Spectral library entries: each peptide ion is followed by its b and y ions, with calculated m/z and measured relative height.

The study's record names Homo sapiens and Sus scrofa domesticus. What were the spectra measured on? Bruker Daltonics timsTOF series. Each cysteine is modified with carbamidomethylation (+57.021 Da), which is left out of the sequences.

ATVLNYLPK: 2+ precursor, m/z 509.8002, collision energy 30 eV
244.166 68 y2
272.160 64 b3
357.250 94 y3
520.313 61 y4
634.356 84 y5
747.440 100 y6
846.508 33 y7
947.556 24 y8

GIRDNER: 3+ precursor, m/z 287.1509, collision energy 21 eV
304.162 59 y2
327.214 60 b3
345.170 100 y5^2
401.712 59 y6^2
418.204 55 y3
442.241 52 b4
533.231 92 y4
556.284 69 b5

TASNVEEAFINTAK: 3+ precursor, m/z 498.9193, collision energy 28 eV
319.198 44 y3
374.167 7 b4
433.241 57 y4
473.235 41 b5
546.325 100 y5
602.278 31 b6
693.393 60 y6
764.430 43 y7
802.358 44 b8
893.473 25 y8
1022.515 20 y9

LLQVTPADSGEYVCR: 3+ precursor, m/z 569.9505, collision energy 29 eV
335.150 100 y2
355.234 54 b3
434.218 79 y3
435.692 73 y7^2
454.302 66 b4
555.350 82 b5
577.251 69 y10^2
597.281 79 y4
652.403 57 b6
723.440 36 b7
726.324 44 y5
783.345 82 y6
870.377 11 y7
982.520 34 b10
985.404 90 y8
1056.442 46 y9
1153.494 46 y10